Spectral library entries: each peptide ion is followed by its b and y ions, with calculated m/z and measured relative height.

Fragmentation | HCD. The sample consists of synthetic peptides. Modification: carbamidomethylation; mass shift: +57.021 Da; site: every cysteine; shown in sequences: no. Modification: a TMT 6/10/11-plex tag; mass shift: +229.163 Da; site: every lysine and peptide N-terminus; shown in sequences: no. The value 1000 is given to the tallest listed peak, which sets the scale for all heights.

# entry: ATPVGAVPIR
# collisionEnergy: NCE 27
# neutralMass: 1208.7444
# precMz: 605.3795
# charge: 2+
175.1190:690 "y1"
301.2073:590 "b1"
385.2558:230 "y3"
402.2550:1000 "b2"
404.7556:70 "y8²⁺"
455.2794:60 "y9²⁺"
555.3613:70 "y5"
598.3762:180 "b4"
612.3828:150 "y6"
655.3976:80 "b5"
726.4348:330 "b6"
808.5040:820 "y8"
825.5032:810 "b7"
909.5516:460 "y9"
1035.6400:290 "b9"
//

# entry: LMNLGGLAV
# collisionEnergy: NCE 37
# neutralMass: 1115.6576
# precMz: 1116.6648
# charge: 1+
189.1234:20 "y2"
343.2543:740 "b1"
474.2948:570 "b2"
588.3377:1000 "b3"
701.4218:200 "b4"
758.4432:290 "b5"
815.4647:510 "b6"
928.5488:160 "b7"
999.5859:60 "b8"
//

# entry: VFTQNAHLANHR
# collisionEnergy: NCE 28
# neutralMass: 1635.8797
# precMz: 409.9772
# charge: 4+
156.5926:20 "y2²⁺"
175.1190:170 "y1"
249.1326:10 "y4²⁺"
249.8051:20 "y6³⁺"
273.4842:20 "y7³⁺"
305.6746:60 "y5²⁺"
311.4985:10 "y8³⁺"
312.1779:80 "y2"
329.2386:1000 "b1"
374.2041:400 "y6²⁺"
409.7226:160 "y7²⁺"
426.2208:150 "y3"
466.7441:330 "y8²⁺"
476.3070:760 "b2"
497.2579:530 "y4"
530.7734:100 "y9²⁺"
577.3547:210 "b3"
581.2972:80 "y10²⁺"
610.3420:460 "y5"
705.4133:40 "b4"
747.4009:120 "y6"
818.4380:40 "y7"
819.4562:20 "b5"
932.4809:20 "y8"
//

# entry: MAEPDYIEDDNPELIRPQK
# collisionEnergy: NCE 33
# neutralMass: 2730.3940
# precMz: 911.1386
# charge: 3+
361.2107:270 "b1"
376.2757:100 "y1"
379.2477:30 "y4²⁺"
432.2478:260 "b2"
492.3318:160 "y6²⁺"
561.2904:750 "b3"
601.3871:320 "y3"
605.3795:260 "y8²⁺"
658.3431:30 "b4"
662.4009:1000 "y9²⁺"
719.9144:420 "y10²⁺"
757.4882:50 "y4"
773.3701:400 "b5"
777.4279:160 "y11²⁺"
841.9492:110 "y12²⁺"
870.5723:60 "y5"
898.4912:90 "y13²⁺"
936.4334:170 "b6"
980.0229:370 "y14²⁺"
983.6563:50 "y6"
1037.5364:30 "y15²⁺"
1049.5175:100 "b7"
1066.0144:50 "b16²⁺"
1086.0627:560 "y16²⁺"
1150.5840:70 "y17²⁺"
1178.5601:70 "b8"
1186.1025:130 "y18²⁺"
1209.7517:130 "y8"
1293.5870:100 "b9"
1323.7946:60 "y9"
1408.6140:200 "b10"
1438.8215:30 "y10"
1522.6569:60 "b11"
1553.8485:40 "y11"
1682.8911:50 "y12"
//

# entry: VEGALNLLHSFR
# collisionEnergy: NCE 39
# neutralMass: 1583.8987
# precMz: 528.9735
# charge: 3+
175.1190:250 "y1"
273.6428:580 "y4²⁺"
322.1874:100 "y2"
329.2386:110 "b1"
330.1848:110 "y5²⁺"
386.7269:40 "y6²⁺"
409.2194:520 "y3"
443.7483:30 "y7²⁺"
458.2812:110 "b2"
515.3027:280 "b3"
546.2783:1000 "y4"
586.3398:900 "b4"
659.3624:390 "y5"
699.4238:360 "b5"
772.4464:100 "y6"
813.4668:540 "b6"
886.4894:90 "y7"
926.5508:130 "b7"
1039.6349:30 "b8"
//

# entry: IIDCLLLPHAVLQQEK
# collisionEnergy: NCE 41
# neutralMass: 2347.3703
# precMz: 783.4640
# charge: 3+
343.2543:300 "b1"
376.2757:440 "y1"
456.3383:170 "b2"
505.3183:270 "y2"
571.3653:590 "b3"
591.3456:30 "y8²⁺"
633.3769:290 "y3"
639.8720:30 "y9²⁺"
652.8835:100 "b9²⁺"
688.4021:50 "b10²⁺"
731.3959:890 "b4"
737.9363:20 "b11²⁺"
761.4355:260 "y4"
844.4800:1000 "b5"
874.5195:340 "y5"
957.5640:840 "b6"
973.5880:180 "y6"
1044.6251:190 "y7"
1070.6481:390 "b7"
1181.6840:50 "y8"
1278.7367:60 "y9"
//

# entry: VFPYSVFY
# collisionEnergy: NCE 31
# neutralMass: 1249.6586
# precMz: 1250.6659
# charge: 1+
329.1496:60 "y2"
329.2386:810 "b1"
476.3070:1000 "b2"
573.3598:80 "b3"
736.4232:170 "b4"
775.3661:50 "y6"
823.4551:370 "b5"
922.5236:150 "b6"
1069.5920:40 "b7"
//

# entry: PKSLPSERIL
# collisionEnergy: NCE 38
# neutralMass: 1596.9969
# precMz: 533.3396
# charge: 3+
132.1019:110 "y1"
245.1860:90 "y2"
342.7441:140 "b2²⁺"
357.7109:40 "y6²⁺"
386.2601:600 "b3²⁺"
401.2871:250 "y3"
442.8021:1000 "b4²⁺"
534.8445:220 "b6²⁺"
599.3658:520 "b7²⁺"
617.3617:90 "y5"
636.3979:70 "y9²⁺"
714.4145:990 "y6"
771.5129:40 "b3"
827.4985:90 "y7"
884.5970:50 "b4"
914.5306:120 "y8"
//

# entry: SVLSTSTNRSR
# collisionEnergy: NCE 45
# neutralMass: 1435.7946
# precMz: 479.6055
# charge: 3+
175.1190:370 "y1"
209.6297:20 "y3²⁺"
262.1510:190 "y2"
266.6512:30 "y4²⁺"
317.2022:460 "b1"
360.6910:30 "y6²⁺"
411.2148:40 "y7²⁺"
416.2707:1000 "b2"
454.7309:50 "y8²⁺"
511.2729:60 "y9²⁺"
529.3547:430 "b3"
560.8071:40 "y10²⁺"
616.3867:140 "b4"
720.3748:40 "y6"
821.4224:40 "y7"
908.4544:40 "y8"
1021.5385:30 "y9"
//